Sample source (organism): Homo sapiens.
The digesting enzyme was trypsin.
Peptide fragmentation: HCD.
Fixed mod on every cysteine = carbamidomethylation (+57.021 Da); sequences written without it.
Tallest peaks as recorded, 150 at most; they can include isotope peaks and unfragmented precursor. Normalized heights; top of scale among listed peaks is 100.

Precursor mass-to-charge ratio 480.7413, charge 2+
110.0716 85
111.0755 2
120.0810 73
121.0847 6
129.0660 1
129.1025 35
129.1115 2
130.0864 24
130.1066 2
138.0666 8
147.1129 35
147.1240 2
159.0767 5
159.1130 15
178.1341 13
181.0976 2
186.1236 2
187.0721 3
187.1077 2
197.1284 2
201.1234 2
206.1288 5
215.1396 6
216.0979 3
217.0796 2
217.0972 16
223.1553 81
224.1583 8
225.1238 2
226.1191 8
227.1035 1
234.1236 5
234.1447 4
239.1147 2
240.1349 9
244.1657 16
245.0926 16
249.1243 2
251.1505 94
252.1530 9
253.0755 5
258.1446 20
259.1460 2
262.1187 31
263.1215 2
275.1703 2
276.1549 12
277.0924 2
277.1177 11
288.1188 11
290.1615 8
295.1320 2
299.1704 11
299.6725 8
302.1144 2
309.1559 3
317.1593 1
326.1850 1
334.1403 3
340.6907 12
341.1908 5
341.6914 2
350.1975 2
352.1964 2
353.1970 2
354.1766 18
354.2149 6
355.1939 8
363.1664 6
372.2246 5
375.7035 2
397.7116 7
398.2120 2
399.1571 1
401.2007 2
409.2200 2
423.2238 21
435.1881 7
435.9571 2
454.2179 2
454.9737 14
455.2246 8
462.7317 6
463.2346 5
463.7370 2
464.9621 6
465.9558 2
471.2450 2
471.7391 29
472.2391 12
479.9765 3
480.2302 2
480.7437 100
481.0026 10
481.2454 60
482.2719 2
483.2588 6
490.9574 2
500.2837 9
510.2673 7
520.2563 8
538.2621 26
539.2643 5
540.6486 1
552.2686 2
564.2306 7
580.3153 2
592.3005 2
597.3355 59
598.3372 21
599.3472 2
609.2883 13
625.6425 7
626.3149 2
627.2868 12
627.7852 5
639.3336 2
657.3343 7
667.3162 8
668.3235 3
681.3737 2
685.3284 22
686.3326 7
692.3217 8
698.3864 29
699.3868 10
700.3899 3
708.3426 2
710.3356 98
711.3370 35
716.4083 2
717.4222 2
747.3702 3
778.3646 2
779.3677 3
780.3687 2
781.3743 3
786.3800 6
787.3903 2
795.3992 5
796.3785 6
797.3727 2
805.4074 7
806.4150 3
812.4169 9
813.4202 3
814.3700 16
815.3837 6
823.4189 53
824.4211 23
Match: FNTPQQPK at M+1
Confidence in the match: 80%
Competing matches: FN(+0.98)TPQQPK - 10%
Source protein: Obg-like ATPase 1 (OLA1, Q9NTK5); Location: 387-394
Fragment annotation (best match): y1 147.1129; y2 244.1657; y3 372.2246; y4 500.2837; y5 597.3355; y5(2+) 299.1704; y6 698.3864; b2 262.1187; b3 363.1664; y1-H2O 129.1025; y1-NH3 130.0864; y3-H2O 354.2149; y3-NH3 355.1939; y4-H2O 482.2719; y4-NH3 483.2588; y5-NH3 580.3153; y6-H2O(2+) 340.6907; y7-NH3 795.3992; y7-H2O(2+) 397.7116; b2-NH3 245.0926; a2 234.1236; p-H2O(2+) 471.2450; p-NH3(2+) 471.7391; int PQQ 354.1766; int TPQQ 455.2246; immonium F 120.0810; immonium F iso1 121.0847; y1-H2O iso1 130.1066; b2 iso1 263.1215; y5(2+) iso1 299.6725; y6-H2O(2+) iso1 341.1908; y6-H2O(2+) iso2 341.6914; y7-H2O(2+) iso1 398.2120; p-NH3(2+) iso1 472.2391; y5 iso1 598.3372; y6 iso1 699.3868; y6 iso2 700.3899
Probable second peptide in the scan: HLTGEFEK/2 at m/z 480.74, with b2 251.1505; y2 276.1549; b3 352.1964; b4 409.2200; y3 423.2238; b5 538.2621; y4 552.2686; y5 609.2883; b6 685.3284; y6 710.3356; b7 814.3700; y7 823.4189